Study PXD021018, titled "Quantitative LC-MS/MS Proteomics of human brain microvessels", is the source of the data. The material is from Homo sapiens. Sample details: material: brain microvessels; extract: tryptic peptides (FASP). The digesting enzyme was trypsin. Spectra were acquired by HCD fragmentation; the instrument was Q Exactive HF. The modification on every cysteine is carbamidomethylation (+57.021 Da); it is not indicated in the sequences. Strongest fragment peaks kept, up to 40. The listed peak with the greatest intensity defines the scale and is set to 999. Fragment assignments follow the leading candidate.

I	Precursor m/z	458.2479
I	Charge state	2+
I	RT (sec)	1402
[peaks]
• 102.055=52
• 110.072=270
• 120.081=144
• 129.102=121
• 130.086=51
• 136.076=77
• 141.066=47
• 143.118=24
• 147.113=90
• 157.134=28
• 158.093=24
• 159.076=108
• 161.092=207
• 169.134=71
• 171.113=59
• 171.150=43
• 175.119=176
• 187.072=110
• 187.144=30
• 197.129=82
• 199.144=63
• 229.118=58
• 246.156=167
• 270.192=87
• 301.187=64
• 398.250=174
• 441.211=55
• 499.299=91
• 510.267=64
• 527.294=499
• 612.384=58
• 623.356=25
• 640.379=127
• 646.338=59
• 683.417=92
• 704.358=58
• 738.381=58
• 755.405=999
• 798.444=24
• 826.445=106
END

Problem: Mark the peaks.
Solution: 161.092 is y2, 270.192 is b2, 398.250 is b3, 527.294 is b4, 640.379 is b5, 755.405 is b6, 826.445 is b7, 510.267 is b4-NH3, 623.356 is b5-NH3, 738.381 is b6-NH3, 499.299 is a4, 612.384 is a5, 798.444 is a7, 159.076 is internal DA-CO, 187.072 is internal DA, 229.118 is internal LD, 102.055 is Imm-E

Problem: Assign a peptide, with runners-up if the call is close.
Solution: RLQELDAA, near certain, 99%

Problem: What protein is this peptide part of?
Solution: Clathrin light chain B (CLTB, P09497), residues 113 to 120.

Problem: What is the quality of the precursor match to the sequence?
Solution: By calculation the m/z is 458.2483, which means an error of -1.0 ppm.